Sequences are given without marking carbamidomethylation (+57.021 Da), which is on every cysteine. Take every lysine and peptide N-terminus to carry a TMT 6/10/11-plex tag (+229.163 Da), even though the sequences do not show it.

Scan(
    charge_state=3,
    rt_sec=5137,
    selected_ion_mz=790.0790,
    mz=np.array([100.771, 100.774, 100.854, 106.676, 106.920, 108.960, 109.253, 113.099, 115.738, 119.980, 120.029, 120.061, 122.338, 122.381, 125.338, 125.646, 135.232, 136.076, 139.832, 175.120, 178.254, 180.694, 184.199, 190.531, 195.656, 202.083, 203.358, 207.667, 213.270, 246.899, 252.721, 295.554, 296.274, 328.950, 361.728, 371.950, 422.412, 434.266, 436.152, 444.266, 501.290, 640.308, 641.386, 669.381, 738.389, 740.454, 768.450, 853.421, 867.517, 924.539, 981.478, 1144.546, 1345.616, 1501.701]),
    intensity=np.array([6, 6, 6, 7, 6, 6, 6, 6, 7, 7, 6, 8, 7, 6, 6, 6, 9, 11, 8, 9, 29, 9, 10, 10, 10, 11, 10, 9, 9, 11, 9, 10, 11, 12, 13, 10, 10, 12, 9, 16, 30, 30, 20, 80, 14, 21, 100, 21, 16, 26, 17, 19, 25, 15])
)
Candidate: DVGPAVVGVSNYQNVSNTYR (very strong, 99%)
Chemical formula: C100[13C]4H163N28[15N]O34 | Calculated mass: 2367.2022 Da | Error: +5.5 ppm | Share of listed intensity explained: 58% | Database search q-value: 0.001 | Protein match: 2-alkenal reductase (Dhaf_1070, B8FZQ6) | Position in protein: 80-99 | Order not shown by the fragments: D1-V2, P4-A5, S10-N11, N14-V15, S16-Y19
Peak annotations:
  175.120 y(1)
  640.308 y(5)
  853.421 y(7)
  981.478 y(8)
  1144.546 y(9)
  1345.616 y(11)
  1501.701 y(13)
  444.266 b(2)
  501.290 b(3)
  669.381 b(5)
  768.450 b(6)
  867.517 b(7)
  924.539 b(8)
  641.386 a(5)
  740.454 a(6)
  202.083 internal SN
  136.076 Imm-Y

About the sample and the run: Sample: Desulfitobacterium hafniense DCB-2. Proteins were cut into peptides with trypsin. MS2 spectra: HCD, acquired on Orbitrap Fusion Lumos.